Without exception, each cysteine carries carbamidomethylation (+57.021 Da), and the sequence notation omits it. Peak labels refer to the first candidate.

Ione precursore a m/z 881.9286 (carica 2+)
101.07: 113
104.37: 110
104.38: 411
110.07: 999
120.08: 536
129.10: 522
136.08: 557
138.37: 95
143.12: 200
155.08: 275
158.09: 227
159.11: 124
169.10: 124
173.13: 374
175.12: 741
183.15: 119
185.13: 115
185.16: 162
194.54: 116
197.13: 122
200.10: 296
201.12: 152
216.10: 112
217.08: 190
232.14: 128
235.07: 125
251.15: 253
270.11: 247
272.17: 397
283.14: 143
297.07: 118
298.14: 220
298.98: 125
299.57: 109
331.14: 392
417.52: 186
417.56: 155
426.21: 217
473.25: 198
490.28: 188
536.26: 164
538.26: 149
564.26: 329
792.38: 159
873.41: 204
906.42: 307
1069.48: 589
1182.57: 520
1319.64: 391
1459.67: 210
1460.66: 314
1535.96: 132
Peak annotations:
175.12 y1 +R
490.28 y4 +PAF
792.38 y7 +ACA
906.42 y8 +N
1069.48 y9 +Y
1182.57 y10 +L
1319.64 y11 +H
200.10 b2 +QA
331.14 b3 +M
158.09 y1-NH3
473.25 y4-NH3
426.21 b4-H2O
564.26 b5-NH3
101.07 a1
873.41 precursor-NH3^2
169.10 int AP
251.15 int IH
110.07 H immonium
120.08 F immonium
136.08 Y immonium
Possible peptides:
* QAMIHLYNACAPAFR (99%)
PTMs: only the fixed ones
Theoretical neutral mass: 1761.8443 Da
Precursor mass error: -0.9 ppm
Protein: 2-isopropylmalate synthase (leuA, A0ABR4RF75)
Species: Bordetella bronchiseptica
Measured neutral mass: 1761.843 Da

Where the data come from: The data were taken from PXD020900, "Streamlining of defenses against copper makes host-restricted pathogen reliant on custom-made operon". The sample was obtained from Bordetella bronchiseptica. Experimental condition: material: cells; medium: Stainer-Scholte medium. The digest was prepared with trypsin. The instrument used was Q Exactive.